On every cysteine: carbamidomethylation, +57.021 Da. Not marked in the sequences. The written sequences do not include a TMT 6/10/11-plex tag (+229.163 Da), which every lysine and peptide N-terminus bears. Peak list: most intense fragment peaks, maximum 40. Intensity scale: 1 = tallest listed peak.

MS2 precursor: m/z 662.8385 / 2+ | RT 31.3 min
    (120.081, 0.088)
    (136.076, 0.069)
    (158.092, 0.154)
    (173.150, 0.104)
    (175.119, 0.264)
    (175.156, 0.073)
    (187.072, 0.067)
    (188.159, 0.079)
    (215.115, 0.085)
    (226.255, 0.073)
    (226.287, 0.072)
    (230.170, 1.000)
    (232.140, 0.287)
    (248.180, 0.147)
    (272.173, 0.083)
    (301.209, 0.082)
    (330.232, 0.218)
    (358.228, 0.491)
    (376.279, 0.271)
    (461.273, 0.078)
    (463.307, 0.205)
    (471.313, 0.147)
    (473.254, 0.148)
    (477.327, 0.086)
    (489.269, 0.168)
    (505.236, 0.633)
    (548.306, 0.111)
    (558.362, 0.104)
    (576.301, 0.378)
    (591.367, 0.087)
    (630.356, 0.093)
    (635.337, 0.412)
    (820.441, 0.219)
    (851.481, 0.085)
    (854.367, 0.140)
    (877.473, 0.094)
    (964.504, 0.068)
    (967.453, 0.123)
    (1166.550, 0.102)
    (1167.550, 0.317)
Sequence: QISFN(deam)GSEGR (99%)
Formula: C53[13C]4H90N15[15N]O20; Error: +0.2 ppm; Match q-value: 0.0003; Source protein: Chromodomain-helicase-DNA-binding protein 1 (CHD1, O14646); Protein positions: 1079-1088; Taxon: Homo sapiens; Observed mass: 1323.662 Da
Labelled peaks: y1 (175.12), y2 (232.14), y5 (505.24), y8 (854.37), y9 (967.45), b1 (358.23), b2 (471.31), b5 (820.44), b6 (877.47), b7 (964.50), y1-NH3 (158.09), y2-NH3 (215.12), a1 (330.23), internal-EG (187.07), imm. F (120.08), whole tag (230.17)

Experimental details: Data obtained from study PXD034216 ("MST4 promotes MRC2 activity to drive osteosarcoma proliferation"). Sampled organism(s): Homo sapiens. Sample details: strain: SaOS-2; material: osteosarcoma cells; tmt mix: MST4 overexpression and empty vector control, three replicates each. Digestion was done with trypsin. Instrument: Orbitrap Fusion; fragmentation: HCD.